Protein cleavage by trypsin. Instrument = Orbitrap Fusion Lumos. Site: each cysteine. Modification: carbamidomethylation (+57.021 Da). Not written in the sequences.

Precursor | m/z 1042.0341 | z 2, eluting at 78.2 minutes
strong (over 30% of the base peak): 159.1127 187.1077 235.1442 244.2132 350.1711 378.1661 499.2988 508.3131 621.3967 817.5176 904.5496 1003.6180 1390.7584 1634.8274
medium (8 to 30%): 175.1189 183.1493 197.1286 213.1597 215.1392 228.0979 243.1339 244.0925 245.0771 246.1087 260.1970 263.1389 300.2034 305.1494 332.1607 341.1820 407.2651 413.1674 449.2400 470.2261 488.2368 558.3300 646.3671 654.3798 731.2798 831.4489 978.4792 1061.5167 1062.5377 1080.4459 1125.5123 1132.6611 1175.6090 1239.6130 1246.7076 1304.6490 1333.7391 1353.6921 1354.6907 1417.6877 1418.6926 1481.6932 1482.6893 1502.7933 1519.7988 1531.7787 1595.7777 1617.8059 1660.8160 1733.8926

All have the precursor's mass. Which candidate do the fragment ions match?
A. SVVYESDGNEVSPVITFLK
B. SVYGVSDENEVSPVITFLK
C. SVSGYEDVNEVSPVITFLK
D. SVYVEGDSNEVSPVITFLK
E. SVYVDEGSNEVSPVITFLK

E, which is SVYVDEGSNEVSPVITFLK.

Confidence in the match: 99%
Matched peaks: 260.1970 is y2 | 407.2651 is y3 | 508.3131 is y4 | 621.3967 is y5 | 817.5176 is y7 | 904.5496 is y8 | 1003.6180 is y9 | 1132.6611 is y10 | 1246.7076 is y11 | 1333.7391 is y12 | 1390.7584 is y13 | 1519.7988 is y14 | 1634.8274 is y15 | 1733.8926 is y16 | 187.1077 is b2 | 350.1711 is b3 | 449.2400 is b4 | 1080.4459 is b10 | 1617.8059 is y15-NH3 | 332.1607 is b3-H2O | 159.1127 is a2 | 197.1286 is int PV | 213.1597 is int VI | 215.1392 is int IT | 235.1442 is int VY-CO | 244.0925 is int NE | 245.0771 is int DE | 263.1389 is int VY | 378.1661 is int YVD | 558.3300 is int PVITF
Probable second peptide in the scan: SGTLEINELM[Oxidation]M[Oxidation]GQFPGGIR (2+, m/z 1041.50): 175.1189 is y1 | 246.1087 is b3 | 488.2368 is b5 | 499.2988 is y5 | 646.3671 is y6 | 831.4489 is y8 | 978.4792 is y9 | 1125.5123 is y10 | 1481.6932 is y13